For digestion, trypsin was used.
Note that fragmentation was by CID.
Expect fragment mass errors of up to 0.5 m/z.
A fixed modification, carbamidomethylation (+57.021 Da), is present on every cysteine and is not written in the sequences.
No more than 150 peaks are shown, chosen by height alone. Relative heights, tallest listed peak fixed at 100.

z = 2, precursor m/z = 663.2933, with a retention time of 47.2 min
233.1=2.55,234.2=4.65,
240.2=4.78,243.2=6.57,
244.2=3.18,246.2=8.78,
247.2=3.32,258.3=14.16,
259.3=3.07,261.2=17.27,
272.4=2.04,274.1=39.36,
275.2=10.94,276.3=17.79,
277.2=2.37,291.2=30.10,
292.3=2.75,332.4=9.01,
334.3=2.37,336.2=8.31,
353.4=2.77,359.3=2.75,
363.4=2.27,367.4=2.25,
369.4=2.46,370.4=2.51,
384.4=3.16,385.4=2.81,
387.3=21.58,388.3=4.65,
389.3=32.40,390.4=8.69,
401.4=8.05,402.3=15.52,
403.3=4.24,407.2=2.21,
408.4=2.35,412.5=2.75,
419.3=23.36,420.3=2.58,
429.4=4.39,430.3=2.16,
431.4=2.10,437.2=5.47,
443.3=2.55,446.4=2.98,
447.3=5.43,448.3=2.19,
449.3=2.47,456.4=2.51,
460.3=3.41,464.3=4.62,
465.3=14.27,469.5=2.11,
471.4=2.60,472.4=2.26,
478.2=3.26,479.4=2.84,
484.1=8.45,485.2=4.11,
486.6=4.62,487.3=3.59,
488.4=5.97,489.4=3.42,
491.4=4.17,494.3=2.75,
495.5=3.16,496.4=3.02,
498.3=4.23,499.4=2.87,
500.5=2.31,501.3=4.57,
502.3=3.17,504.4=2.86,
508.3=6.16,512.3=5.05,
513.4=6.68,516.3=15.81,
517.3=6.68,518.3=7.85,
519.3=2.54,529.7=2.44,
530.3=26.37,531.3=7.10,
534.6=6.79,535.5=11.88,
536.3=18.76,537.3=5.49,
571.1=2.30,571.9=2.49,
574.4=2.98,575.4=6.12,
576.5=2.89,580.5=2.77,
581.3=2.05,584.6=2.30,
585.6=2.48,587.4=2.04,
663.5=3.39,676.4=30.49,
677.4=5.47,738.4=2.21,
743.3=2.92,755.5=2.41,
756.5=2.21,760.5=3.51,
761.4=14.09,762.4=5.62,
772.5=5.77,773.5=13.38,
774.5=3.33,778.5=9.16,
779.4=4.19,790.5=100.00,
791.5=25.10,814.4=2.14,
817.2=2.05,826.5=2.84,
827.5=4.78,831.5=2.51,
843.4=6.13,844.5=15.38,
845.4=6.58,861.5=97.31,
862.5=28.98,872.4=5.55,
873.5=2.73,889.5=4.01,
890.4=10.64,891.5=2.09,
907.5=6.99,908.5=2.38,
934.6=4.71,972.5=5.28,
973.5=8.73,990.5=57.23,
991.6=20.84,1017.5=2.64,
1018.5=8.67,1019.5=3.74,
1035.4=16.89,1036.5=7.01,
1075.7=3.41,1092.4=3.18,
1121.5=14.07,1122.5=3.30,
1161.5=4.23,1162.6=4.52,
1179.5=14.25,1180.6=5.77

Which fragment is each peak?
790.5,y7
861.5,y8
990.5,y9
676.4,y6
291.2,y3
862.5,y8 isotope
530.3,y5-18
791.5,y7 isotope
419.3,y4
991.6,y9 isotope
536.3,b5
1035.4,b9
402.3,y4-17
844.5,y8-17
465.3,b4
1179.5,b11
761.4,b7-17
1121.5,y10
773.5,y7-17
890.4,b8-17
778.5,b7
973.5,y9-17
1018.5,b9-17
336.2,b3
401.4,y4-18
518.3,b5-18
1036.5,b9 isotope
907.5,b8
845.4,y8-17 isotope
508.3,a5
843.4,y8-18
1180.6,b11 isotope
772.5,y7-18
762.4,b7-17 isotope
537.3,b5 isotope
437.2,a4
677.4,y6 isotope
447.3,b4-18
972.5,y9-18
234.2,y2
1162.6,b11-17
403.3,y4-17 isotope
1161.5,b11-18
779.4,b7 isotope
1019.5,b9-17 isotope
774.5,y7-17 isotope
1122.5,y10 isotope
1092.4,b10
1017.5,b9-18
420.3,y4 isotope
519.3,b5-18 isotope
908.5,b8 isotope
448.3,b4-18 isotope
891.5,b8-17 isotope

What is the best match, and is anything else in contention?
1. GFMEANQEQGSK (confidence 0.99)